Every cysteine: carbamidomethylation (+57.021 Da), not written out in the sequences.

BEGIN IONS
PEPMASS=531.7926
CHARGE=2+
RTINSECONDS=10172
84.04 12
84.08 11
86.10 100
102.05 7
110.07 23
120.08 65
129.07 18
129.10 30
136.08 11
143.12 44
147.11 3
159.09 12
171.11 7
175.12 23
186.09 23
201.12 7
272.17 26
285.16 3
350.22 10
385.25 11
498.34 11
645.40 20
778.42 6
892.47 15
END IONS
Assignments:
m/z 175.12: y1
m/z 272.17: y2
m/z 385.25: y3
m/z 498.34: y4
m/z 645.40: y5
m/z 892.47: y7
m/z 171.11: b2
m/z 143.12: a2
m/z 201.12: LS internal
m/z 86.10: imm(L/I)
m/z 120.08: imm(F)
First choice: GLSCFLLPR [confident]
Modifications: only the fixed ones
Share of listed intensity explained: 66%
Bond coverage: 6 of 8
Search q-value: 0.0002
From protein: Acyl-CoA dehydrogenase (PP_4780, Q88DP4)
Protein positions: 239-247
Organism: Pseudomonas putida
Observed mass: 1061.571 Da
Order not shown by the fragments: G1-L2, S3-C4

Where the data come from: Organism of origin: Pseudomonas putida KT2440. Experimental condition: strain: PaW85 (KT2440 isogenic); material: whole cells; genotype: wild type; medium: M9 glucose + casamino acids; time: mid-log phase. Proteins were subjected to digestion with trypsin. Instrument used: LTQ Orbitrap XL.